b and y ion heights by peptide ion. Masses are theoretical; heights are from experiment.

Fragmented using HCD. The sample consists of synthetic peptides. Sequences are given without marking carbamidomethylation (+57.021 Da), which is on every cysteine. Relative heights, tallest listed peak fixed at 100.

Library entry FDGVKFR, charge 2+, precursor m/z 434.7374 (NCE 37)
175.1190 ... 62 y1
263.1026 ... 28 b2
275.1790 ... 6 y4^2+
303.6897 ... 32 y5^2+
320.1241 ... 20 b3
322.1874 ... 47 y2
361.2032 ... 18 y6^2+
450.2823 ... 97 y3
547.2875 ... 3 b5
549.3508 ... 14 y4
606.3722 ... 100 y5
721.3992 ... 56 y6

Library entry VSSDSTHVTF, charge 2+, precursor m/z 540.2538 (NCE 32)
166.0863 ... 42 y1
187.1077 ... 85 b2
267.1339 ... 32 y2
357.6563 ... 4 b7^2+
389.1667 ... 4 b4
407.1905 ... 3 b8^2+
503.2613 ... 29 y4
604.3090 ... 12 y5
691.3409 ... 22 y6
714.3053 ... 97 b7
806.3679 ... 21 y7
813.3737 ... 11 b8
893.4000 ... 83 y8
914.4214 ... 8 b9
980.4319 ... 100 y9

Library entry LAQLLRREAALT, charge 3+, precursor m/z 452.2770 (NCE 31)
120.0655 ... 35 y1
185.1284 ... 8 b2
233.1496 ... 3 y2
313.1870 ... 2 b3
465.2800 ... 1 y8^2+
490.8036 ... 4 b8^2+
521.8220 ... 9 y9^2+
526.3222 ... 11 b9^2+
561.8408 ... 67 b10^2+
585.8513 ... 67 y10^2+
618.3828 ... 34 b11^2+
621.3699 ... 100 y11^2+